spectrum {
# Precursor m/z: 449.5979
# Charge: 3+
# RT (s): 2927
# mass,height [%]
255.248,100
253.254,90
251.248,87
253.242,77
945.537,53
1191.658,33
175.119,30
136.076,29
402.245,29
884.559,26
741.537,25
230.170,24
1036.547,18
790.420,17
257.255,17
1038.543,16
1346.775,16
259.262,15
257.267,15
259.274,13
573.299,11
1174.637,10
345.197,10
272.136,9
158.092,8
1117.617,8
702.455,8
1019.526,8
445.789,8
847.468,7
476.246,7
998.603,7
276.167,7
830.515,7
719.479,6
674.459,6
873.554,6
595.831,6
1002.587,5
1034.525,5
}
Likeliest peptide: [TMT6plex]-DK[TMT6plex]QDLNR, probability 0.99
Mods: a TMT 6/10/11-plex tag on the N-terminus and a TMT 6/10/11-plex tag on K2
Elemental formula: C51[13C]8H101N15[15N]2O18
Theoretical neutral mass: 1345.7720 Da
Precursor mass error: -0.1 ppm
Matched intensity: 23%
Backbone bonds with an ion: 5 of 6
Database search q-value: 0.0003
Organism: Mytilus galloprovincialis
Residues whose order the peaks leave open: L5-N6
Peak assignments: [(158.092, "y1-NH3"), (175.119, "y1"), (230.170, "whole tag"), (272.136, "y2-NH3"), (345.197, "b1"), (402.245, "y3"), (674.459, "a2"), (702.455, "b2"), (830.515, "b3"), (945.537, "b4"), (1002.587, "y6"), (1346.775, "p")]

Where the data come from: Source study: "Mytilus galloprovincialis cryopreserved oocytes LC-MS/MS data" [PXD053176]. The sample originates from Mytilus galloprovincialis. Recorded for this sample: material: oocytes; multiplexed conditions: seawater control, DMSO 1.5 M, ethylene glycol 1.5 M, each cryoprotectant with flash freezing or monitored slow freezing; fraction: 4. Digestion of the proteins employed trypsin. The spectra were recorded on LTQ Orbitrap Elite.